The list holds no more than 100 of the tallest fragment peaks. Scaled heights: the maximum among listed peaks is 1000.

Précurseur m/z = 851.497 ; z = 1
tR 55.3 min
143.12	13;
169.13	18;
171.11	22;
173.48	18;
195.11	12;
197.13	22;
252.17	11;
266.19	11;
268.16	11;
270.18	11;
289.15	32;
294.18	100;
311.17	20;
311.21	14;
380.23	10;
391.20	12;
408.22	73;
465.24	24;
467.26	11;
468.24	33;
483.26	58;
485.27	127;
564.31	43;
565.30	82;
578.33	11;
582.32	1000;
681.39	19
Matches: {"AVVPPVNGV": "high, 98%"}
Modifications: none
Molecular formula: C39H66N10O11
Theoretical neutral mass: 850.4913 Da
Matched intensity: 88%
Bond coverage: 4 of 8
Protein match: Protein PRRC2B (PRRC2B, Q5JSZ5)
Position in protein: 1763-1771
Protein's organism: Homo sapiens
Labelled peaks: 143.12 -> a2, 169.13 -> int(VP-CO), 171.11 -> b2, 195.11 -> int(PP), 197.13 -> int(VP), 270.18 -> b3, 289.15 -> y3, 294.18 -> int(VPP), 311.17 -> int(PVN), 408.22 -> int(PPVN), 465.24 -> int(PPVNG), 468.24 -> y5-NH3, 485.27 -> y5, 565.30 -> y6-NH3, 582.32 -> y6, 681.39 -> y7

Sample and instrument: Organism(s): Homo sapiens. Conditions of this sample: run type: fraction series; strain: SK-N-MC expressing HLA-A*02:01; material: cells; health: Ewing sarcoma; treatment: untreated; extract: HLA class I peptides (bb7.2 immunoprecipitation); fraction: 5. Protease: none. Instrument for these spectra: Orbitrap Fusion.